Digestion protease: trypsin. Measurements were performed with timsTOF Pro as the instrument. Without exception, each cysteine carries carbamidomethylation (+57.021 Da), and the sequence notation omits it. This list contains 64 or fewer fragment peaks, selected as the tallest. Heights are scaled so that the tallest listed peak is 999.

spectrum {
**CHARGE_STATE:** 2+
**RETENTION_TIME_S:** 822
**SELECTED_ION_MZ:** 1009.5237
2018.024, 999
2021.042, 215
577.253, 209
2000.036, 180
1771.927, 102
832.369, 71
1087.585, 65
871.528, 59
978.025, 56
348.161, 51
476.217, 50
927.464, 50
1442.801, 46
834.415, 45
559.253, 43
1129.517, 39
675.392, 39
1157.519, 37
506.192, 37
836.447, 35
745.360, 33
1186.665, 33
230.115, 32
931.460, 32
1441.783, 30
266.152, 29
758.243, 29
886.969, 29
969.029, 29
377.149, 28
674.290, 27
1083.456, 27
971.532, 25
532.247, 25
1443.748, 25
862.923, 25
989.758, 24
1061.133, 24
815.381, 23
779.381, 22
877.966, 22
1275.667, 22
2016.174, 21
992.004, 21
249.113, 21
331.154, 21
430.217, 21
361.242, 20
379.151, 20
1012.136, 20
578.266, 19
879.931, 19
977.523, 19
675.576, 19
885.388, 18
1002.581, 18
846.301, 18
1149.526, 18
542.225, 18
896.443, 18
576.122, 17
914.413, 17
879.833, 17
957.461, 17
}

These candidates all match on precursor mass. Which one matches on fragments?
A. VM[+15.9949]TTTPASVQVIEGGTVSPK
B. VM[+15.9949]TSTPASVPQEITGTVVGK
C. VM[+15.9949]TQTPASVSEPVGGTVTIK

Final answer: C, VM[+15.9949]TQTPASVSEPVGGTVTIK. How many b and y ions match? 2 for A, 2 for B and 11 for C.

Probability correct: 0.99
Fragment assignments: y(3) 361.242, y(7) 675.392, y(9) 871.528, y(11) 1087.585, y(12) 1186.665, y(15) 1441.783, y(18) 1771.927, b(3) 348.161, b(4) 476.217, b(7) 745.360, b(9) 931.460, y(18)-NH3++ 877.966, b(5)-H2O 559.253, b(9)-NH3 914.413, b(11)-H2O 1129.517, p-CH4SO++ 977.523